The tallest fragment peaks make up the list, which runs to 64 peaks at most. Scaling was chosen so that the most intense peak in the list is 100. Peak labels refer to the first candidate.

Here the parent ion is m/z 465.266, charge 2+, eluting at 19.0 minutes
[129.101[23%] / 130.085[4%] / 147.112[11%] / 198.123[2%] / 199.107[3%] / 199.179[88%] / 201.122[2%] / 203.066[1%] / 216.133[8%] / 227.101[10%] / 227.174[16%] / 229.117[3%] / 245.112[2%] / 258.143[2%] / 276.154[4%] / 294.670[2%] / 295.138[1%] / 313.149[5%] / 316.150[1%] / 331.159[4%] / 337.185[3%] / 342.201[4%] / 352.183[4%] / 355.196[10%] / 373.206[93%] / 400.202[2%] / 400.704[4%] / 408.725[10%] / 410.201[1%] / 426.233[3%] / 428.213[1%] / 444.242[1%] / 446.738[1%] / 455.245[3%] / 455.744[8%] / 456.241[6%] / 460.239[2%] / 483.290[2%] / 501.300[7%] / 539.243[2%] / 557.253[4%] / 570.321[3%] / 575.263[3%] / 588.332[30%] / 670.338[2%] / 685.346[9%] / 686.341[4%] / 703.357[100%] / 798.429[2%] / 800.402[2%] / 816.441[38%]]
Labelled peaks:
* 147.11 = y1
* 276.15 = y2
* 373.21 = y3
* 501.30 = y4
* 588.33 = y5
* 294.67 = y5++
* 703.36 = y6
* 352.18 = y6++
* 816.44 = y7
* 408.73 = y7++
* 227.17 = b2
* 342.20 = b3
* 129.10 = y1-H2O
* 130.09 = y1-NH3
* 258.14 = y2-H2O
* 355.20 = y3-H2O
* 483.29 = y4-H2O
* 570.32 = y5-H2O
* 685.35 = y6-H2O
* 798.43 = y7-H2O
* 199.18 = a2
* 198.12 = int(SK-H2O)
* 199.11 = int(PE-CO)
* 201.12 = int(LD-CO)
* 203.07 = int(DS)
* 216.13 = int(SK)
* 227.10 = int(PE)
* 229.12 = int(LD)
* 313.15 = int(DSK-H2O)
* 316.15 = int(LDS)
* 331.16 = int(DSK)
* 428.21 = int(DSKP)
* 444.24 = int(LDSK)
What it could be: {"LLDSKPEK": 0.99}
Elemental formula: C41H72N10O14
Calculated monoisotopic mass: 928.5229 Da
Share of listed intensity explained: 91%
Bonds covered: 7 of 7
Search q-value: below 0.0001
Species: Flavobacterium johnsoniae
Stretches of unproven order: none

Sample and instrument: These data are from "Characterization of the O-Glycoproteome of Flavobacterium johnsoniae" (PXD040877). Sample source (organism): Flavobacterium johnsoniae UW101. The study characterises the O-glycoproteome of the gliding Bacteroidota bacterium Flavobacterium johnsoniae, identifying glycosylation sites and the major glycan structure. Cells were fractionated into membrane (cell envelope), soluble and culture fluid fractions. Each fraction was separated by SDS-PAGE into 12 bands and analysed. The digestion used trypsin. These spectra were measured on Orbitrap Fusion Lumos.